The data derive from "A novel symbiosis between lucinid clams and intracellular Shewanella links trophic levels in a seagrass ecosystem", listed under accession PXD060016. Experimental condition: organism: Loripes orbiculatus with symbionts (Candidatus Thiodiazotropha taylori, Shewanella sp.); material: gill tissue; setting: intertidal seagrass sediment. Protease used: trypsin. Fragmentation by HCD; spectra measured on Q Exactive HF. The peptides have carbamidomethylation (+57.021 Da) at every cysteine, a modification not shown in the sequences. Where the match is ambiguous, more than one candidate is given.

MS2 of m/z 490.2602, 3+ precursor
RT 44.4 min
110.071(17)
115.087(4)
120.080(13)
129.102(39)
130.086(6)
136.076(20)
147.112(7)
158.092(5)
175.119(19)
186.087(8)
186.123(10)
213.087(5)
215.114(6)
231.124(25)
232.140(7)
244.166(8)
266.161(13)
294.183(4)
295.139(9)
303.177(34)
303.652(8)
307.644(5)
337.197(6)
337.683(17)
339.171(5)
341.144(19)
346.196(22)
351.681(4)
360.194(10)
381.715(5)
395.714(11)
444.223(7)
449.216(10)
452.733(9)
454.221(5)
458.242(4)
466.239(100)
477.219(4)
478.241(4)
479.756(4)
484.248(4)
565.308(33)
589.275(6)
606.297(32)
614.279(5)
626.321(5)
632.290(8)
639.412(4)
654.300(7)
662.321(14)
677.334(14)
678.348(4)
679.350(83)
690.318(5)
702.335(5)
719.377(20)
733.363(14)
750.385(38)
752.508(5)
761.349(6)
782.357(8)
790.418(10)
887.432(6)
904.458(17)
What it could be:
1) KHPDQIANVYAGR, probability 99%
Molecular formula: C64H101N21O19
Theoretical neutral mass: 1467.7583 Da
Mass error: +0.3 ppm
Bonds covered: 10 of 12
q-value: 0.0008
Precursor neutral mass: 1467.759 Da
Residues whose order the peaks leave open: K1-H2, P3-D4
Matched peaks: y1 (175.119) | y2 (232.140) | y3 (303.177) | y4 (466.239) | y5 (565.308) | y6 (679.350) | y7 (750.385) | b2 (266.161) | b4 (478.241) | b5 (606.297) | b5^2 (303.652) | b6 (719.377) | b6^2 (360.194) | b7 (790.418) | b7^2 (395.714) | b8 (904.458) | b8^2 (452.733) | y1-NH3 (158.092) | y2-NH3 (215.114) | y4-NH3 (449.216) | y6-NH3 (662.321) | y7-NH3 (733.363) | b5-NH3 (589.275) | b5-NH3^2 (295.139) | b6-NH3^2 (351.681) | b8-NH3 (887.432) | b8-NH3^2 (444.223) | internal AN (186.087) | internal PD (213.087) | internal PDQ (341.144) | H immonium (110.071) | Y immonium (136.076)